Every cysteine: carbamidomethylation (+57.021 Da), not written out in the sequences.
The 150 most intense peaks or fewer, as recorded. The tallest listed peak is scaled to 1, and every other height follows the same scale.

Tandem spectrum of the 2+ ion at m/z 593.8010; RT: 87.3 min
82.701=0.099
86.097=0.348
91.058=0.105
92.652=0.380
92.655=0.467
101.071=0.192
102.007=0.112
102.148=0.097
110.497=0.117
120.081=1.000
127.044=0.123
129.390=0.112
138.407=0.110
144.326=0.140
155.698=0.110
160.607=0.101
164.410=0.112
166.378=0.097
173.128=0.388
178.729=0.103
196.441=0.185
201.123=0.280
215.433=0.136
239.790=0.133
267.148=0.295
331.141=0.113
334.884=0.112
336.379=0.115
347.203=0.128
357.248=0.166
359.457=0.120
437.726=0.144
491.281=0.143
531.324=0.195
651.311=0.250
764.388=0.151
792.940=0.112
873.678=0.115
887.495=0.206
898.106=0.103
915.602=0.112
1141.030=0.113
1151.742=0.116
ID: FFQLCGLSSK
Match confidence: fairly high, 90%
Modified residues: only the fixed ones
Elemental formula: C54H83N13O15S
Calculated mass: 1185.5852 Da
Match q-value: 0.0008
Species: Sparus aurata
Precursor neutral mass: 1185.587 Da
Residues whose order the peaks leave open: F1-Q3, G6-K10
Fragment matches: immonium F (120.081); immonium L/I (86.097); a2 (267.148); y6 (651.311); immonium Q (101.071); y7 (764.388); y8-18(2+) (437.726); y5 (491.281); internal LCG (331.141)

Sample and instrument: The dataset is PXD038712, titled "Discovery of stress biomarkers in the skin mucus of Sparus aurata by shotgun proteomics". The material is from Sparus aurata. The sample: material: skin mucus; treatment: hypoxia. The enzyme used for digestion was trypsin. Mass spectrometer: Q Exactive.